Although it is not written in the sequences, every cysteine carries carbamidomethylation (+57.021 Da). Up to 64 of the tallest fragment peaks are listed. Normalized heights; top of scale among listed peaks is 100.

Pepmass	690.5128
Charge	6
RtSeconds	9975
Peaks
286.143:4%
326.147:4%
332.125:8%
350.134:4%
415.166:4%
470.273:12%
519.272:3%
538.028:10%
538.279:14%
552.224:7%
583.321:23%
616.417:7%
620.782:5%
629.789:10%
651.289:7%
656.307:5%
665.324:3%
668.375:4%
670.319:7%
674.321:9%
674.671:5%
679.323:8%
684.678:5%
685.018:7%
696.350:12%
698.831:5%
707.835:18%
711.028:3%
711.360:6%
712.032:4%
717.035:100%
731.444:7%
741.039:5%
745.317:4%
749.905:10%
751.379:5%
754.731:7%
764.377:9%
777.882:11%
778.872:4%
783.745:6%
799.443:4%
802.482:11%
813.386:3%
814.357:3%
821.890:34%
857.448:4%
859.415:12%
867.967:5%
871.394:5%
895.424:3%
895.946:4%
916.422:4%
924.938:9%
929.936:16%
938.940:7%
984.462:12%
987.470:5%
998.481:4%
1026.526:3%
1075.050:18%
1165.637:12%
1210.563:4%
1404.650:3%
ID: THSDSKPYGPTSVGLDFSLPGMEHVYGIPEHADSLRLK
Confidence in the match: secure
Molecular formula: C184H281N49O58S | Theoretical neutral mass: 4137.0266 Da | Precursor error: +1.6 ppm | Share of listed intensity explained: 73% | Bonds covered: 21 of 37 | Protein: Neutral alpha-glucosidase AB (Ganab, Q8BHN3) | Taxon: Mus musculus | Measured neutral mass: 4137.033 Da
Assigned peaks: 616.417 (y_5), 731.444 (y_6), 802.482 (y_7), 470.273 (y_8++), 1165.637 (y_10), 583.321 (y_10++), 668.375 (y_12++), 749.905 (y_13++), 799.443 (y_14++), 867.967 (y_15++), 1026.526 (y_18++), 684.678 (y_18+++), 1075.050 (y_19++), 717.035 (y_19+++), 754.731 (y_20+++), 783.745 (y_21+++), 326.147 (b_3), 656.307 (b_6), 916.422 (b_8), 629.789 (b_12++), 679.323 (b_13++), 707.835 (b_14++), 764.377 (b_15++), 821.890 (b_16++), 895.424 (b_17++), 938.940 (b_18++), 696.350 (b_20+++), 620.782 (b_12-H2O++), 670.319 (b_13-H2O++), 698.831 (b_14-H2O++), 813.386 (b_16-NH3++), 929.936 (b_18-H2O++), 286.143 (internal-PTS), 332.125 (internal-DFS-H2O), 350.134 (internal-DFS), 415.166 (internal-PGME), 552.224 (internal-PGMEH), 685.018 (y_18+++ iso1)

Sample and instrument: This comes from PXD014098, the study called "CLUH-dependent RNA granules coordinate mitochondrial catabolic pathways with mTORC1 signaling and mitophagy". Organism: Mus musculus. Sample details: material: primary hepatocytes; genotype: liver-specific Cluh knockout. Proteolysis was carried out with trypsin. The spectra come from Q Exactive, and fragmentation was by HCD.